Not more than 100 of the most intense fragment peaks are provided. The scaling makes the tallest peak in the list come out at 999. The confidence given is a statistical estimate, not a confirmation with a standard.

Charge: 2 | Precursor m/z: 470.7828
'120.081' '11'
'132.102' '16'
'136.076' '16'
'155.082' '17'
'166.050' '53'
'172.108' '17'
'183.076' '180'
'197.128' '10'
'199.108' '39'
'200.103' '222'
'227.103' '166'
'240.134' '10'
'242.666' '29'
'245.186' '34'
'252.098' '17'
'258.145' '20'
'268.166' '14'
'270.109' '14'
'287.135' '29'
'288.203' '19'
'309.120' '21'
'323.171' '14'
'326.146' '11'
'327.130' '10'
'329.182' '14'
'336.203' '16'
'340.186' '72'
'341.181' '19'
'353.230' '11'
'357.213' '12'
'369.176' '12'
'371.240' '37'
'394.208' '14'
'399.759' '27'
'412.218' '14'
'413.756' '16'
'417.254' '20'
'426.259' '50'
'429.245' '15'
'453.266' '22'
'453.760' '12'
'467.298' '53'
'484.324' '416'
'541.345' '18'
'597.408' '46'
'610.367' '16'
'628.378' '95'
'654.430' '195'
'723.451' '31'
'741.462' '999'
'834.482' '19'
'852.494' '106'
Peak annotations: 132.102 y1, 288.203 y2, 484.324 y4, 242.666 y4++, 597.408 y5, 654.430 y6, 741.462 y7, 200.103 b2, 287.135 b3, 467.298 y4-NH3, 723.451 y7-H2O, 852.494 y8-NH3, 426.259 y8-H2O++, 183.076 b2-NH3, 270.109 b3-NH3, 326.146 b4-H2O, 327.130 b4-NH3, 172.108 a2, 197.128 int PV, 240.134 int SGL-H2O, 258.145 int SGL, 268.166 int GLP, 353.230 int PVR
Sequence: AQSGLPVRI
Conf.: 0.99
Calculated mass: 939.5502 Da
Organism: Homo sapiens
Precursor neutral mass: 939.551 Da
Order not fixed by the main ion series: A1-Q2, P6-V7

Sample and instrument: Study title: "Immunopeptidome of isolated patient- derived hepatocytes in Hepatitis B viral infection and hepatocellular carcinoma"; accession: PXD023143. Organism(s): Homo sapiens. Experimental condition: extract: HLA-I bound peptides (immunoprecipitation). Enzyme: none (no digestion step). Note that the data were acquired on Orbitrap Fusion Lumos with HCD fragmentation.